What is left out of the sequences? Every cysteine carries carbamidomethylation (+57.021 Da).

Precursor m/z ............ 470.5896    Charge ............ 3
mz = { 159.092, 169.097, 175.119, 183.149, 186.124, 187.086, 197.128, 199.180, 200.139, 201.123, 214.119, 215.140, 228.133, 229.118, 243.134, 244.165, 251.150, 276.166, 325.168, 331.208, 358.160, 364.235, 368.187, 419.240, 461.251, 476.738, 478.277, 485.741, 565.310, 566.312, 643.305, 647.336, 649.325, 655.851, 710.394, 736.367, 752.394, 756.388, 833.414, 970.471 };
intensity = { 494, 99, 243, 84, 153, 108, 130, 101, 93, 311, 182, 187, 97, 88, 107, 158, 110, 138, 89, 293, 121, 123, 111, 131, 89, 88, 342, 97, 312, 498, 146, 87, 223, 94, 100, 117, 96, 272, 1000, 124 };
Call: VNLLHPSPFETR
Confidence in the match: 99%
Modified residues: none
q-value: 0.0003
From protein: Peptide maturation (pmbA, O67719)
Position in protein: 211-222
Protein's organism: Aquifex aeolicus
Specificity: one end was not made by the enzyme
Peaks accounted for:
- y1, 175.12
- y2, 276.17
- y5, 649.33
- y5^2, 325.17
- y6, 736.37
- y7, 833.41
- y8, 970.47
- y8^2, 485.74
- y11^2, 655.85
- b2, 214.12
- y8-H2O^2, 476.74
- y11-NH3^2, 647.34
- a2, 186.12
- LLH internal, 364.24
- NLLH internal, 478.28

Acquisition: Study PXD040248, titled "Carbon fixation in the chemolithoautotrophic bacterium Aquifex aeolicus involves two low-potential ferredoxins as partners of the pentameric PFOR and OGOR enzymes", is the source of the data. Origin (species): Aquifex aeolicus. Experimental condition: strain: VF5; material: cells; medium: SME mineral medium with thiosulfate under H2/CO2; time: late exponential phase; extract: total protein extract (5% SDS), S-Trap digestion. The peptides come from proteins digested with trypsin. Mass spectrometer: Q Exactive. Fragmentation method: HCD.